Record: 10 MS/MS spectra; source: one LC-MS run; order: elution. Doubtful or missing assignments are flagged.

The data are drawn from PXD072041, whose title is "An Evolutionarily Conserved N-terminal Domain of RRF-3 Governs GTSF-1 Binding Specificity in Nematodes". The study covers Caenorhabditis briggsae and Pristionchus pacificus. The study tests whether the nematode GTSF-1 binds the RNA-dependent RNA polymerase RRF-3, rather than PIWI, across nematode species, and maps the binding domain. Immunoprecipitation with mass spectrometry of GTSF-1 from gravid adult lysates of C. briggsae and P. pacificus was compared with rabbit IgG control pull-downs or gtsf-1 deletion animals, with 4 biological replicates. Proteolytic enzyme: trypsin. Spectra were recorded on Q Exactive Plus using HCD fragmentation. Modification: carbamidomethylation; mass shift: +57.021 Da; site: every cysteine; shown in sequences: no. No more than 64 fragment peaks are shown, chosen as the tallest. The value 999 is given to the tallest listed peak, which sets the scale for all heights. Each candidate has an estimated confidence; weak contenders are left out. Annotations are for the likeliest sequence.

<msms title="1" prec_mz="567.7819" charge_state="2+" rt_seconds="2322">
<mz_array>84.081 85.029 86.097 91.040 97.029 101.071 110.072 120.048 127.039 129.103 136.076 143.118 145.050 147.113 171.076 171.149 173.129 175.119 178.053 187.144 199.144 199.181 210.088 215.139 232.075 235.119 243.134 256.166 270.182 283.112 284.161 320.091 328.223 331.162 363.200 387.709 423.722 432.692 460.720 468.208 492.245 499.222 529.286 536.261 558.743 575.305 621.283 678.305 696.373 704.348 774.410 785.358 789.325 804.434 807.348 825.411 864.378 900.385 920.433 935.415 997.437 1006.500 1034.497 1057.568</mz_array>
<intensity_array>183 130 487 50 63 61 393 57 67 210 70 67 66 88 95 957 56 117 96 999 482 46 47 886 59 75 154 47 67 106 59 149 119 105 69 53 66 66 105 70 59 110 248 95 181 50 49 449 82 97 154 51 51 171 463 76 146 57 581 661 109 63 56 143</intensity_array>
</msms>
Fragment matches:
y1: 147.113
y5: 575.305
y6: 704.348
y7: 864.378
y7++: 432.692
y8: 935.415
y8++: 468.208
b2: 199.144
b3: 270.182
y1-H2O: 129.103
a2: 171.149
imm. K-NH3: 84.081
imm. L/I: 86.097
Putative peptide: VVACEEDLAK with an M+1 precursor (high, 99%)
Formula: C47H80N12O18S | Calculated monoisotopic mass: 1132.5434 Da

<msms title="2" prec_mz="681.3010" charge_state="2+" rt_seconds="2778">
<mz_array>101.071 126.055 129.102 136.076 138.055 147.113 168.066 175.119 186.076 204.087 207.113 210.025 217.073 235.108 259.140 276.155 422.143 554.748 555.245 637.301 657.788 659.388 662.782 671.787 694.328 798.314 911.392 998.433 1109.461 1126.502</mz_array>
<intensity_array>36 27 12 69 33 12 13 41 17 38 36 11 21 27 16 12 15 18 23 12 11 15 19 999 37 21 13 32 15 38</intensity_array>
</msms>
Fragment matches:
y1: 147.113
y2: 276.155
y6: 798.314
y7: 911.392
y8: 998.433
b2: 235.108
y1-H2O: 129.102
y9-NH3: 1109.461
y9-H2O++: 554.748
a2: 207.113
precursor-H2O++: 671.787
imm. Q: 101.071
imm. Y: 136.076
y9-H2O++ M+1: 555.245
Putative peptide: YAQSLDEYDEK with an M+1 precursor (fairly high, 95%)
Formula: C59H85N13O24 | Calculated monoisotopic mass: 1359.5830 Da

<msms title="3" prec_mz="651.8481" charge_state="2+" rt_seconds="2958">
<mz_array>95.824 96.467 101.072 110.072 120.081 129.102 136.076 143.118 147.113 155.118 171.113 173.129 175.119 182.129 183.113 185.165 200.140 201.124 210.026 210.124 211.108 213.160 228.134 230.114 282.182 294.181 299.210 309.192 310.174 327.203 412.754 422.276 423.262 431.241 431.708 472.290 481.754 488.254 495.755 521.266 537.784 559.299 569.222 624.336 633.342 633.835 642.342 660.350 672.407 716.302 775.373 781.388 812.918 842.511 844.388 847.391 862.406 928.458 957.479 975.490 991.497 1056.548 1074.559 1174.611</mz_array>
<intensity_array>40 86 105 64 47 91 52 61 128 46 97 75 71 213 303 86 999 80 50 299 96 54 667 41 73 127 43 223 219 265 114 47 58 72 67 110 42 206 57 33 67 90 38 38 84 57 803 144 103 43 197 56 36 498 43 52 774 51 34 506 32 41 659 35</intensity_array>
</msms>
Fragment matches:
y1: 147.113
y2: 294.181
y3: 431.241
y5: 559.299
y6: 660.350
y7: 775.373
y8: 862.406
y8++: 431.708
y9: 975.490
y10: 1074.559
y10++: 537.784
b2: 228.134
b3: 327.203
b6: 642.342
y1-H2O: 129.102
y8-H2O: 844.388
y9-H2O: 957.479
y10-H2O: 1056.548
b2-H2O: 210.124
b2-NH3: 211.108
b3-H2O: 309.192
b3-NH3: 310.174
b4-H2O: 422.276
b4-NH3: 423.262
b6-H2O: 624.336
b10-H2O++: 495.755
a1: 101.072
a2: 200.140
a3: 299.210
internal LS-CO: 173.129
internal LS-H2O: 183.113
internal VL-CO: 185.165
internal LS: 201.124
internal VL: 213.160
internal TAG: 230.114
imm. H: 110.072
imm. F: 120.081
Putative peptide: QVVLSDTAGHFK with an M+1 precursor (high, 99%)
Formula: C58H92N16O18 | Calculated monoisotopic mass: 1300.6776 Da

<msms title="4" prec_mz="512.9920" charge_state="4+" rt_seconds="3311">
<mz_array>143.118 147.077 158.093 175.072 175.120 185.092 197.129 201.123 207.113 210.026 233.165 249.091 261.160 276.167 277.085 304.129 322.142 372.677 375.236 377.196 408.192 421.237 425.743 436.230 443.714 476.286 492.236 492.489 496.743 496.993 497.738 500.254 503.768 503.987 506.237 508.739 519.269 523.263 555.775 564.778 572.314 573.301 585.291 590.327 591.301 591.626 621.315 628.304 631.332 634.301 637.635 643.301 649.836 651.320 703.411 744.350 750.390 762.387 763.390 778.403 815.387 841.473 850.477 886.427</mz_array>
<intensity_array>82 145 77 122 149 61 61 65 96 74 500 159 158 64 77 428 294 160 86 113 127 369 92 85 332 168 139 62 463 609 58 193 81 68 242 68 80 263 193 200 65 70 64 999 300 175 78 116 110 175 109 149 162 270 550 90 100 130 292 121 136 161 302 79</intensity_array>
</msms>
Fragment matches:
y1: 175.120
y3: 377.196
y4: 506.237
y5: 643.301
y6: 744.350
y6++: 372.677
y7: 815.387
y7++: 408.192
y8: 886.427
y8++: 443.714
y9++: 500.254
y10++: 564.778
y11++: 621.315
y12++: 649.836
y14++: 778.403
y14+++: 519.269
y16+++: 591.301
y17+++: 634.301
b2: 277.085
y1-NH3: 158.093
y10-H2O++: 555.775
a2: 249.091
precursor-CH4SO++++: 496.743
precursor-CH4SO++++ M+1: 496.993
Putative peptide: M[Oxidation]ESEEKGIELAATHEMAR with an M+1 precursor (high, 99%)
Formula: C83H138N24O32S2 | Calculated monoisotopic mass: 2046.9350 Da

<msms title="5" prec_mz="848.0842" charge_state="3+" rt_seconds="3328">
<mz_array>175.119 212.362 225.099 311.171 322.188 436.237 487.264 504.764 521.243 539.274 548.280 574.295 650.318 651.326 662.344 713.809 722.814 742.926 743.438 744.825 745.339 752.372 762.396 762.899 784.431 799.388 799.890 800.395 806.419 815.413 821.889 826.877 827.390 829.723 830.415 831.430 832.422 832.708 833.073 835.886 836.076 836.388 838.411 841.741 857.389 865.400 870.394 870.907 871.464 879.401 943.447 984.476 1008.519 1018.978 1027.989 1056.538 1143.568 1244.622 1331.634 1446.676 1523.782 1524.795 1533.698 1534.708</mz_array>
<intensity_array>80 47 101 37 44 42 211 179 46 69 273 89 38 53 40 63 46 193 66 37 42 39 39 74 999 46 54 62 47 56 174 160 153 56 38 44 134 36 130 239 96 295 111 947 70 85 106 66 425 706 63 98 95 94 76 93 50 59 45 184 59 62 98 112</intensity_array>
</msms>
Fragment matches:
y1: 175.119
y4: 487.264
y5: 574.295
y7: 784.431
y8: 871.464
y8++: 436.237
y9: 1008.519
y9++: 504.764
y10++: 548.280
y15++: 799.890
b8: 943.447
b9: 1056.538
b10: 1143.568
b11: 1244.622
b12: 1331.634
b13: 1446.676
b14: 1533.698
b15++: 835.886
b16++: 879.401
b18++: 984.476
b19++: 1027.989
y10-H2O++: 539.274
b15-H2O++: 826.877
b16-H2O++: 870.394
b19-H2O++: 1018.978
precursor-H2O+++: 841.741
internal SH: 225.099
y15++ M+1: 800.395
b15++ M+1: 836.388
b14 M+1: 1534.708
Putative peptide: TGEREQLELSTSDSHSPLSPQSR with an M+1 precursor (fairly high, 90%)
Formula: C103H169N33O42 | Calculated monoisotopic mass: 2540.2103 Da

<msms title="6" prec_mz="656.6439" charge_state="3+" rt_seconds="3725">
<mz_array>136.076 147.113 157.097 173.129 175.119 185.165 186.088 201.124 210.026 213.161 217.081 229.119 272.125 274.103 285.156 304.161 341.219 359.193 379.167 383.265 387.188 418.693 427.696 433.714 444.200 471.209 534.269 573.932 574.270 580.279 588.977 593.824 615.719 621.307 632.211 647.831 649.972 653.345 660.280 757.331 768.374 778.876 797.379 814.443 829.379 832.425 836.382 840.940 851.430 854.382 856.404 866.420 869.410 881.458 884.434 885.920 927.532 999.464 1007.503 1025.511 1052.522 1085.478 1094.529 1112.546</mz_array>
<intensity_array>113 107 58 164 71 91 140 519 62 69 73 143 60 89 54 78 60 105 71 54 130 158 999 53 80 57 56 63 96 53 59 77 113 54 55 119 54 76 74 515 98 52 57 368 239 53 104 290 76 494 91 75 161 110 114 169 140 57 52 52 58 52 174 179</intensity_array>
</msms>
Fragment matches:
y1: 147.113
y3: 444.200
y5: 660.280
y6: 757.331
y6++: 379.167
y7: 854.382
y7++: 427.696
y8++: 471.209
y10: 1085.478
y16++: 869.410
b2: 229.119
b5: 534.269
b6: 621.307
b7: 768.374
b8: 881.458
b10: 1025.511
b11: 1112.546
y7-H2O: 836.382
y7-H2O++: 418.693
b10-H2O: 1007.503
b11-H2O: 1094.529
a2: 201.124
precursor-H2O+++: 649.972
internal TD: 217.081
internal PAHSFL: 653.345
Putative peptide: DLPAHSFLSGSPPTDCHK with an M+2 precursor (high, 99%)
Formula: C85H128N24O28S | Calculated monoisotopic mass: 1964.9051 Da

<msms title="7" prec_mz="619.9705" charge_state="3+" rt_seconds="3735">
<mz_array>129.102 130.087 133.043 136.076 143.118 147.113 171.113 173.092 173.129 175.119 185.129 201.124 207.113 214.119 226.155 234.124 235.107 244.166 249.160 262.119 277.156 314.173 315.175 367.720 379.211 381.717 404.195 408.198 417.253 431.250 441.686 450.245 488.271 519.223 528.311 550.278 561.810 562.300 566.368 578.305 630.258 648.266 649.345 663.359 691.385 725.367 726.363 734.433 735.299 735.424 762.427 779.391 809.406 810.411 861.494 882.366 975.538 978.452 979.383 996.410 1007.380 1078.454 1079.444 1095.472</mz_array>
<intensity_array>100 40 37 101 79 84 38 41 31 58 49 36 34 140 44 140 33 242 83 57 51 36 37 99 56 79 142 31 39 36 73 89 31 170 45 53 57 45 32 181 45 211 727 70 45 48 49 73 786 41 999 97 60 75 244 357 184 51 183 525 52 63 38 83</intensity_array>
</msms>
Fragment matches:
y1: 147.113
y2: 244.166
y3: 404.195
y4: 519.223
y5: 648.266
y6: 735.299
y7: 882.366
y7++: 441.686
y8: 996.410
y9: 1095.472
b2: 171.113
b4: 379.211
b5: 450.245
b7: 578.305
b8: 649.345
b9: 762.427
b9++: 381.717
b10: 861.494
b10++: 431.250
b11: 975.538
b11++: 488.271
b12++: 561.810
y1-H2O: 129.102
y1-NH3: 130.087
y2-H2O: 226.155
y5-H2O: 630.258
y8-NH3: 979.383
y9-NH3: 1078.454
a2: 143.118
a9: 734.433
internal AL: 185.129
internal FS-CO: 207.113
internal VN: 214.119
internal NF-CO: 234.124
internal FS: 235.107
internal NF: 262.119
imm. C(cam): 133.043
Putative peptide: VAAHAGAALVNFSEDCPK with an M+1 precursor (high, 99%)
Formula: C80H125N23O26S | Calculated monoisotopic mass: 1855.8887 Da

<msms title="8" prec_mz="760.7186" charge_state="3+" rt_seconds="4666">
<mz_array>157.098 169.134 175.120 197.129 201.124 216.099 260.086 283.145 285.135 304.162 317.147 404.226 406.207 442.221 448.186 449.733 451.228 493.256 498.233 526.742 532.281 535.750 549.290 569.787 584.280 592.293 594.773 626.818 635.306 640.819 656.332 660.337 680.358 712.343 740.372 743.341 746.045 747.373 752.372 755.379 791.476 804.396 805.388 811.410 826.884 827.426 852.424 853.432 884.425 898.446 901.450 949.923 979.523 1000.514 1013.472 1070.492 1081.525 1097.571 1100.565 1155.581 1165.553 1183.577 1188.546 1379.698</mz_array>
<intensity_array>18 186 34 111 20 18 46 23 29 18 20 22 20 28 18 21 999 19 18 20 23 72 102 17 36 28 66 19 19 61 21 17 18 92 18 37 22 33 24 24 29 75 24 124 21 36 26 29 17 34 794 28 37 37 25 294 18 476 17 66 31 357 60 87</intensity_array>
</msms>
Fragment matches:
y1: 175.120
y4: 404.226
y5: 532.281
y6: 660.337
y7: 747.373
y8: 804.396
y9: 901.450
y9++: 451.228
y10: 1000.514
y11: 1097.571
y11++: 549.290
b2: 285.135
b5: 584.280
b6: 712.343
b7: 811.410
b7++: 406.207
b8: 898.446
b9: 1013.472
b10: 1070.492
b10++: 535.750
b11: 1183.577
b11++: 592.293
b12++: 640.819
b13: 1379.698
y9-NH3: 884.425
y9-H2O++: 442.221
b9-H2O++: 498.233
b10-H2O++: 526.742
b11-H2O: 1165.553
a11: 1155.581
internal PV-CO: 169.134
internal PV: 197.129
internal SQ: 216.099
internal SN[Deamidated]G: 260.086
Putative peptide: FHLDAQVSN[Deamidated]GLPVPGSQQSAAR (high, 99%)
Formula: C98H154N30O33 | Calculated monoisotopic mass: 2279.1295 Da

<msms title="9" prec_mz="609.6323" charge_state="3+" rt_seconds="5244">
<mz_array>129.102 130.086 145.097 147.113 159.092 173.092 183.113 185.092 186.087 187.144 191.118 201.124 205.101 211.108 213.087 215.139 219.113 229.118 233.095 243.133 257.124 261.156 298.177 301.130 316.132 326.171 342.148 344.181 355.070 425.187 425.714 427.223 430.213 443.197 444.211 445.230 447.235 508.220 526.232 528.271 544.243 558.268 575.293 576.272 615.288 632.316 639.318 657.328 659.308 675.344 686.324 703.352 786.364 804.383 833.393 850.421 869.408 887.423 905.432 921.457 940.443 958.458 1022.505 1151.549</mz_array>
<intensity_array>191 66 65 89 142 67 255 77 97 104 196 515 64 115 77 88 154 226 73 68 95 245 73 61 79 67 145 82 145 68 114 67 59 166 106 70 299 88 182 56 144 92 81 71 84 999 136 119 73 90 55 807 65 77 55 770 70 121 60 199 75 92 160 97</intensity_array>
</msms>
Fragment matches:
y1: 147.113
y2: 261.156
y3: 447.235
y4: 575.293
y5: 632.316
y6: 703.352
y7: 850.421
y7++: 425.714
y8: 921.457
y9: 1022.505
y10: 1151.549
y10++: 576.272
b2: 229.118
b6: 675.344
b7: 804.383
b8: 905.432
y1-H2O: 129.102
y1-NH3: 130.086
y3-NH3: 430.213
y4-NH3: 558.268
y5-NH3: 615.288
y6-NH3: 686.324
y7-NH3: 833.393
b2-H2O: 211.108
b3-H2O: 342.148
b4-H2O: 443.197
b5-H2O: 544.243
b6-H2O: 657.328
b7-H2O: 786.364
b8-H2O: 887.423
b9-H2O: 958.458
a2: 201.124
internal TA-CO: 145.097
internal TA: 173.092
internal GQ: 186.087
internal TL-CO: 187.144
internal AF-CO: 191.118
internal MT-CO: 205.101
internal TL: 215.139
internal AF: 219.113
internal MT: 233.095
internal LE: 243.133
internal AGQ: 257.124
internal WN: 301.130
internal TLE-H2O: 326.171
internal TLE: 344.181
internal TTLE: 445.230
imm. W: 159.092
Putative peptide: EVMTTLETAFAGQWNK with an M+1 precursor (high, 99%)
Formula: C81H124N20O26S | Calculated monoisotopic mass: 1824.8716 Da

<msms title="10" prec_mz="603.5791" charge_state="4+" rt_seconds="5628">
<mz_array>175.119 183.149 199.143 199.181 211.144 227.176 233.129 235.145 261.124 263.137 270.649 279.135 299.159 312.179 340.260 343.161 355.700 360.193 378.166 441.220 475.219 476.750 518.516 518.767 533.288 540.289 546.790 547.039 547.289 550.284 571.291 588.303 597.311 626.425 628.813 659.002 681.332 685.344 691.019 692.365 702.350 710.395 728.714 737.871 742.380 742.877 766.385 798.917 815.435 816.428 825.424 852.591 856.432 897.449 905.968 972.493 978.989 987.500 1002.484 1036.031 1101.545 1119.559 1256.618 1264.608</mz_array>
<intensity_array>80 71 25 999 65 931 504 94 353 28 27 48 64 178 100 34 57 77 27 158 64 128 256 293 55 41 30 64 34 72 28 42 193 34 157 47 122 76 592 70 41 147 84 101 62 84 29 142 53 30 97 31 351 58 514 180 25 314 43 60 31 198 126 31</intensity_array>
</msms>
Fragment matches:
y1: 175.119
y2: 312.179
y3: 441.220
y4: 540.289
y4++: 270.649
y5: 597.311
y5++: 299.159
y6: 710.395
y6++: 355.700
y7: 825.424
y8: 972.493
y9: 1119.559
y10: 1256.618
y10++: 628.813
y12++: 742.380
y13++: 798.917
y14++: 856.432
y14+++: 571.291
y15++: 905.968
y16++: 987.500
y17++: 1036.031
y17+++: 691.019
y17++++: 518.516
y18+++: 728.714
y18++++: 546.790
b2: 227.176
b3: 340.260
y9-H2O: 1101.545
y15-NH3++: 897.449
y16-NH3++: 978.989
a2: 199.181
internal LP-CO: 183.149
internal LP: 211.144
internal PY-CO: 233.129
internal YV-CO: 235.145
internal PY: 261.124
internal YV: 263.137
internal DLN: 343.161
internal PYV: 360.193
internal YVD: 378.166
internal PYVD: 475.219
internal PYVDL: 588.303
internal PYVDLN: 702.350
y17++++ M+1: 518.767
y18++++ M+1: 547.039
y18++++ M+2: 547.289
y12++ M+1: 742.877
Putative peptide: LILPYVDLNIHFFDLGVEHR with an M+1 precursor (medium, 65%) or LILPYVDLNLHFFDLGVEHR with an M+1 precursor (very low, 35%)
The I/L forms fit the peaks equally well.